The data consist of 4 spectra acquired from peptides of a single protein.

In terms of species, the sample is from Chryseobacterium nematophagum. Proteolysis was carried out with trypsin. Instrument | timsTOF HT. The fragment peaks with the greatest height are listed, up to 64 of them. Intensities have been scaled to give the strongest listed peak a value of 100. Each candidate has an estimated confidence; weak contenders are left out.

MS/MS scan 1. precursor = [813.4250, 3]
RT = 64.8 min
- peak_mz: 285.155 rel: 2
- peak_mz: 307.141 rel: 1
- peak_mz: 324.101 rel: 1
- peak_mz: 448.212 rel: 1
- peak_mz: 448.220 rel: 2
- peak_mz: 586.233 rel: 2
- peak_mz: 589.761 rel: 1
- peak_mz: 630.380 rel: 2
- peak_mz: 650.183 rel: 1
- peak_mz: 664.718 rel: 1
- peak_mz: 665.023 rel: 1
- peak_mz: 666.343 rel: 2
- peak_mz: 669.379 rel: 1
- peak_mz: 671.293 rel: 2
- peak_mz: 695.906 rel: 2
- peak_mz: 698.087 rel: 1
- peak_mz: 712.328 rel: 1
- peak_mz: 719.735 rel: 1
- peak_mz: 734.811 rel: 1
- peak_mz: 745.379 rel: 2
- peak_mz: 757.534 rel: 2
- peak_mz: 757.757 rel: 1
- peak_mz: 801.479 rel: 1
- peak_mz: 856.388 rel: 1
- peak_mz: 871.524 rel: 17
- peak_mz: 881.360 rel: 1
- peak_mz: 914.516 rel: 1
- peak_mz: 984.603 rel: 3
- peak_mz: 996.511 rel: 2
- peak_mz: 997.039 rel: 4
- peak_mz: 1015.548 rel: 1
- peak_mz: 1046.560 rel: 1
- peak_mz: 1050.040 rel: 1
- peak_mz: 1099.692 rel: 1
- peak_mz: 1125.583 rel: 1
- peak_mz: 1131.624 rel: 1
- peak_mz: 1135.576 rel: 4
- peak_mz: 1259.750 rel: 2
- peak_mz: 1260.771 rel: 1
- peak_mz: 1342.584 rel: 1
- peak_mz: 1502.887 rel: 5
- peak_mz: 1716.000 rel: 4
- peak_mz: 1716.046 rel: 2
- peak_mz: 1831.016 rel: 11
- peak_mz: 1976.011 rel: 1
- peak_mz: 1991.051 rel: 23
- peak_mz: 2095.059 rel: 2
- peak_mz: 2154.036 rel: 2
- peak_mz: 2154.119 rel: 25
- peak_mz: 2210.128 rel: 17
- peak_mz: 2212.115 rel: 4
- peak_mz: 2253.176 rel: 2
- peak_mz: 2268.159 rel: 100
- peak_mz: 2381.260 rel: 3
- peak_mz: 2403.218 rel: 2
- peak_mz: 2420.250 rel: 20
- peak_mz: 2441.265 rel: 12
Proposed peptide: GIGGYC(+57.02)DNVLEYLLPDKLLGTK
P(correct): 0.99
Identified fragments:
| m/z | ion |
|---|---|
| 2268.159 | y20 |
| 2154.119 | y18 |
| 1991.051 | y17 |
| 871.524 | y8 |
| 1831.016 | y16 |
| 1502.887 | y13 |
| 1716.000 | y15 |
| 984.603 | y9 |
| 2381.260 | y21 |
| 285.155 | b4 |
| 448.220 | b5 |
| 801.479 | y14^2 |
| 324.101 | YC(+57.02) internal |
| 1260.771 | y11 |
| 1125.583 | y20-H2O^2 |

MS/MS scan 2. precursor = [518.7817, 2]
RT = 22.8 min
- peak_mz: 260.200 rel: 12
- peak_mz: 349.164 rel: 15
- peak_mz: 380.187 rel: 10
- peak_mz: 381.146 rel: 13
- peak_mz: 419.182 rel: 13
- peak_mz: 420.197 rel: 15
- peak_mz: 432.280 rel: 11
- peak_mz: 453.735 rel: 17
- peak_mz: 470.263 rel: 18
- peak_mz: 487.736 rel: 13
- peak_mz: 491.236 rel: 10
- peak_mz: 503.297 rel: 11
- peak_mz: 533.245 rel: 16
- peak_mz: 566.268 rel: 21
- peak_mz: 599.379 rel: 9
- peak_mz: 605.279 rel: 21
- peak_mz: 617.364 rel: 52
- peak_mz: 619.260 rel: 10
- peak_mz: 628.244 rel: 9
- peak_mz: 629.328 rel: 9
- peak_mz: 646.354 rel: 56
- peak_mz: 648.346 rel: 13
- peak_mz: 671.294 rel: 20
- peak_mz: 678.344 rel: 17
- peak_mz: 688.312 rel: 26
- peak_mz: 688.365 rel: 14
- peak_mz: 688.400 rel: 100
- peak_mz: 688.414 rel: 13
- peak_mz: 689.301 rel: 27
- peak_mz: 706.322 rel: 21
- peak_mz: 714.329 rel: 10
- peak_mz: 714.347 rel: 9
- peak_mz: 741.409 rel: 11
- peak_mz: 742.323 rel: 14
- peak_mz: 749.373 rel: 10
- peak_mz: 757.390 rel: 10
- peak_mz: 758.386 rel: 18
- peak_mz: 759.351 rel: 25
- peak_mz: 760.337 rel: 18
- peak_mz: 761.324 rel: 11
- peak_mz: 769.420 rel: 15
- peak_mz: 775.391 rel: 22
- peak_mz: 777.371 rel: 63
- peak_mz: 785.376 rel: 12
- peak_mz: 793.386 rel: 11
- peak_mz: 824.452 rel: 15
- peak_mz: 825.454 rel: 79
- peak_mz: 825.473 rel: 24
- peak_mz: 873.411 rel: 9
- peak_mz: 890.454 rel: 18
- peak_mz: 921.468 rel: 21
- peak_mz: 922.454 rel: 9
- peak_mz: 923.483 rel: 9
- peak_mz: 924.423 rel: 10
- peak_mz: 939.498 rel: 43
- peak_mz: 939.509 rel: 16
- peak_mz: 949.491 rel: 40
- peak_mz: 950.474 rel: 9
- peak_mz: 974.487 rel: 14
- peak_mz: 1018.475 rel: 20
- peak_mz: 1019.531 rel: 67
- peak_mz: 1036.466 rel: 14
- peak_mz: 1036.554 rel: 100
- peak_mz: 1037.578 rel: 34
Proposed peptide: PNHANATAIK
P(correct): 0.99
Identified fragments:
| m/z | ion |
|---|---|
| 1036.554 | p |
| 688.400 | y7 |
| 825.454 | y8 |
| 777.371 | b8 |
| 617.364 | y6 |
| 939.498 | y9 |
| 689.301 | b7-NH3 |
| 688.312 | b7-H2O |
| 759.351 | b8-H2O |
| 605.279 | b6 |
| 706.322 | b7 |
| 470.263 | y9^2 |
| 890.454 | b9 |
| 760.337 | b8-NH3 |
| 349.164 | b3 |
| 420.197 | b4 |
| 260.200 | y2 |
| 432.280 | y4 |
| 380.187 | b8-H2O^2 |
| 749.373 | a8 |
| 873.411 | b9-NH3 |

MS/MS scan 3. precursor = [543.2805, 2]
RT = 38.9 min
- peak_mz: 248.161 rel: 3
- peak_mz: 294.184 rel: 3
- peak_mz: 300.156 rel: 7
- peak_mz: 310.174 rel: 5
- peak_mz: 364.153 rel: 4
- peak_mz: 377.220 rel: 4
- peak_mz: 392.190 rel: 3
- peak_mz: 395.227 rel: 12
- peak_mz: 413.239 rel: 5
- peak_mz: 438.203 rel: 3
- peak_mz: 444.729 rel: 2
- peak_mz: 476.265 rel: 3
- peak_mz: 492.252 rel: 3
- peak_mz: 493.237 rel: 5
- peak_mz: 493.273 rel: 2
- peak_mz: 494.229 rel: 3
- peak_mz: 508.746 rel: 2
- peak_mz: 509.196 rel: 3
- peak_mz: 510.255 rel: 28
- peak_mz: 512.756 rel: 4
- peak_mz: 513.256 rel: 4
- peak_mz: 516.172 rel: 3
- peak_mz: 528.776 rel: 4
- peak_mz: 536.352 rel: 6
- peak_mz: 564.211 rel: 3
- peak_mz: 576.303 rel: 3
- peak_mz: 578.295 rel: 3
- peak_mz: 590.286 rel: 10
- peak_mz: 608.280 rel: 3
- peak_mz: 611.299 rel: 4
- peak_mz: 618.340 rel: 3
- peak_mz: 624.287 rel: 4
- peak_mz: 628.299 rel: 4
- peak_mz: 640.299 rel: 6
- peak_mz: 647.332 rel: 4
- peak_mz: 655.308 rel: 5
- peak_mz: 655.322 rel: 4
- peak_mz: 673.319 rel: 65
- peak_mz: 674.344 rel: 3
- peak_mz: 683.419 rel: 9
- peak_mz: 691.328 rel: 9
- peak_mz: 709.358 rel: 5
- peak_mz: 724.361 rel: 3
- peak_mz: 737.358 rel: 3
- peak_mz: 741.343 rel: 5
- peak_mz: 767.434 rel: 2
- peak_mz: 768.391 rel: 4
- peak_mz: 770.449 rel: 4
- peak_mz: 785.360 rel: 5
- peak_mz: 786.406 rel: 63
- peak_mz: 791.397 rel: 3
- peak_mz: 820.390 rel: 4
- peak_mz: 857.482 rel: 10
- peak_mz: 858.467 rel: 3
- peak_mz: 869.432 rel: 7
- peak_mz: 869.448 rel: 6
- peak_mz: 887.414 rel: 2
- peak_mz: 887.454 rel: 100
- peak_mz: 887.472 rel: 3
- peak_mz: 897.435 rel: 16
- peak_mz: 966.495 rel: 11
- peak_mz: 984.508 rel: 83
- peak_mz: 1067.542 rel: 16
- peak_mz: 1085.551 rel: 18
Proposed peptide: TPTLYDFTK
P(correct): 0.99
Identified fragments:
| m/z | ion |
|---|---|
| 887.454 | y7 |
| 984.508 | y8 |
| 673.319 | y5 |
| 786.406 | y6 |
| 510.255 | y4 |
| 1085.551 | p |
| 395.227 | y3 |
| 966.495 | y8-H2O |
| 590.286 | PTLYD internal |
| 691.328 | b6 |
| 300.156 | b3 |
| 869.448 | y7-H2O |
| 413.239 | b4 |
| 655.308 | y5-H2O |
| 493.237 | y4-NH3 |
| 377.220 | y3-H2O |
| 820.390 | b7-H2O |
| 364.153 | DFT internal |
| 768.391 | y6-H2O |
| 576.303 | b5 |
| 248.161 | y2 |
| 492.252 | y4-H2O |

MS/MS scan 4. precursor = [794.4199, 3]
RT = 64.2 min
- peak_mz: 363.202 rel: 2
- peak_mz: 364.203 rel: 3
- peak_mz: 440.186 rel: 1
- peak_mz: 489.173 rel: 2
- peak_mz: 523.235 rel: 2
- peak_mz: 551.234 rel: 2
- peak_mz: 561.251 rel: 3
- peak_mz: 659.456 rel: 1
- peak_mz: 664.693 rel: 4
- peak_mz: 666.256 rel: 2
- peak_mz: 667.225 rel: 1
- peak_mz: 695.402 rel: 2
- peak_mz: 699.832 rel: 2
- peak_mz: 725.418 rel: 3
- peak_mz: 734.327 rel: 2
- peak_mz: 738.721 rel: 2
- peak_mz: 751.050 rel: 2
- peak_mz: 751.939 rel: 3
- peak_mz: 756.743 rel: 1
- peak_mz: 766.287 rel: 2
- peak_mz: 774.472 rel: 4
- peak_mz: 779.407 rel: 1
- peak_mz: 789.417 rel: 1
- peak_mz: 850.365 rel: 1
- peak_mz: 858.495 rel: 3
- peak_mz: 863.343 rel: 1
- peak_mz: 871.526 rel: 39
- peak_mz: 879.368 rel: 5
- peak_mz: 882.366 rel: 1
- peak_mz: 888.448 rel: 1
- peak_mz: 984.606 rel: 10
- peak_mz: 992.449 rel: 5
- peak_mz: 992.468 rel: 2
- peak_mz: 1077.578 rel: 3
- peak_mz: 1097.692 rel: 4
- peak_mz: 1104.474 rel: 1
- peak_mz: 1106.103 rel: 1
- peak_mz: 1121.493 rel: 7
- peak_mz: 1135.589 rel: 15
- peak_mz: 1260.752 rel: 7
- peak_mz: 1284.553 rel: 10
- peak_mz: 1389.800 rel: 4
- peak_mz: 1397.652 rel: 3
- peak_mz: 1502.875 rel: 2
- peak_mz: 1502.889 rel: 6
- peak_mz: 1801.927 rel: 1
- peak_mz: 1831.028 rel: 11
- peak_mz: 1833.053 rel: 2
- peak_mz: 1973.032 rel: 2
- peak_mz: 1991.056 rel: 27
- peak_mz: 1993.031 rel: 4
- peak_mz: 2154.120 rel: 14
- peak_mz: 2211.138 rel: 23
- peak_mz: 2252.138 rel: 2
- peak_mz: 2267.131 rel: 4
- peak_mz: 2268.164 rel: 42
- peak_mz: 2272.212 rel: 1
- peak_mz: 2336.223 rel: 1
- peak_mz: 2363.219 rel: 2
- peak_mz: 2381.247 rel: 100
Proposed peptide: IGGYC(+57.02)DNVLEYLLPDKLLGTK
P(correct): 0.99
Identified fragments:
| m/z | ion |
|---|---|
| 2381.247 | p |
| 2268.164 | y20 |
| 871.526 | y8 |
| 1991.056 | y17 |
| 2211.138 | y19 |
| 2154.120 | y18 |
| 1831.028 | y16 |
| 984.606 | y9 |
| 1284.553 | b11 |
| 1121.493 | b10 |
| 1260.752 | y11 |
| 1502.889 | y13 |
| 992.449 | b9 |
| 879.368 | b8 |
| 1389.800 | y12 |
| 774.472 | y7 |
| 1097.692 | y10 |
| 1397.652 | b12 |
| 751.939 | y13^2 |
| 858.495 | y15^2 |
| 1077.578 | y18^2 |
| 666.256 | b6 |
| 1973.032 | y17-H2O |
| 551.234 | b5 |
| 695.402 | y12^2 |
| 523.235 | a5 |
| 489.173 | C(+57.02)DNV internal |
| 1104.474 | b10-NH3 |
| 659.456 | y6 |

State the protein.
GEVED domain-containing protein (D1632_15945, A0A3M7LAN5).